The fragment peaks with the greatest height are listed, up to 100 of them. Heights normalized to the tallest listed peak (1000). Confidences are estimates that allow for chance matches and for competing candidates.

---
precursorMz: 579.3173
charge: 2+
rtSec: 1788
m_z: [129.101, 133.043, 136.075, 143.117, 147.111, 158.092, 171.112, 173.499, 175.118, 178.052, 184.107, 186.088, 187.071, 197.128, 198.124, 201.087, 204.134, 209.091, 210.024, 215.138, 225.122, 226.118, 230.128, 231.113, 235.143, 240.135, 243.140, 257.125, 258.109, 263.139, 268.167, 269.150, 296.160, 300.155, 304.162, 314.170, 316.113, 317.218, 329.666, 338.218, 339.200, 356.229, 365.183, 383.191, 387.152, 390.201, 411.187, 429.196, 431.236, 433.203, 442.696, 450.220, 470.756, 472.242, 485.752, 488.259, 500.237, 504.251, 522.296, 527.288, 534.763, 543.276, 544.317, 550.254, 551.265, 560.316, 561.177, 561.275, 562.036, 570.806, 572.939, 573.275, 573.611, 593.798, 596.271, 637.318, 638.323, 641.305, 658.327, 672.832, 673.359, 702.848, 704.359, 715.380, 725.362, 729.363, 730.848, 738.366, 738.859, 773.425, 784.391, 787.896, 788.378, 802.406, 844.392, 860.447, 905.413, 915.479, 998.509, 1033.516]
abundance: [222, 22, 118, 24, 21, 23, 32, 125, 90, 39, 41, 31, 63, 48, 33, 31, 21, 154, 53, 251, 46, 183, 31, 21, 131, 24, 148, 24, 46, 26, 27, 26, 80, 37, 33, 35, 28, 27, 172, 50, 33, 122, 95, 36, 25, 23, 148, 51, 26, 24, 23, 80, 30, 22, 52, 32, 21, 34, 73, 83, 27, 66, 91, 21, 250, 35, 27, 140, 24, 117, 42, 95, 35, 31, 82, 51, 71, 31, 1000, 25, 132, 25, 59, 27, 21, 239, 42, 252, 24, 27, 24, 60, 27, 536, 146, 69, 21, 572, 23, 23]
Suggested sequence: NKIEELQQR
Match probability: 99%
Could also be: none
Error: +0.0 ppm
Share of listed intensity explained: 28%
Observed mass: 1156.620 Da
Order taken from the database: none
Peak assignments: 915.479 (y7+); 802.406 (y6+); 226.118 (b2-NH3+); 243.140 (b4++); 673.359 (y5+); 356.229 (b3+); 570.806 (parent-NH3++); 544.317 (y4+); 175.118 (y1+); 527.288 (y4-NH3+); 522.296 (y8++); 338.218 (b3-H2O+); 339.200 (b3-NH3+); 431.236 (y3+); 784.391 (y6-H2O+); 158.092 (y1-NH3+)
Probably mixed in: ELADAPGGGGGTR, charge 2, m/z 579.28; its peaks: 314.170 (b3+); 429.196 (b4+); 500.237 (b5+); 504.251 (y6+); 561.275 (y7+); 658.327 (y8+); 729.363 (y9+); 844.392 (y10+)

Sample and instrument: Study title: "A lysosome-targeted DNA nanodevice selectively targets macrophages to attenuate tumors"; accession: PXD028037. Source species: Mus musculus. The study asks why tumor-associated macrophages cross-present antigens poorly, linking this to hyperactive lysosomal cysteine protease activity, and tests a lysosome-targeted DNA nanodevice (E64-DNA) that inhibits these proteases in mouse tumor models. Proteomics compared whole-cell lysates of M1 and M2 bone marrow-derived macrophages and sorted M1-like and M2-like tumor-associated macrophages. Proteolytic enzyme: trypsin. Data were collected with HCD fragmentation on Orbitrap Fusion Lumos.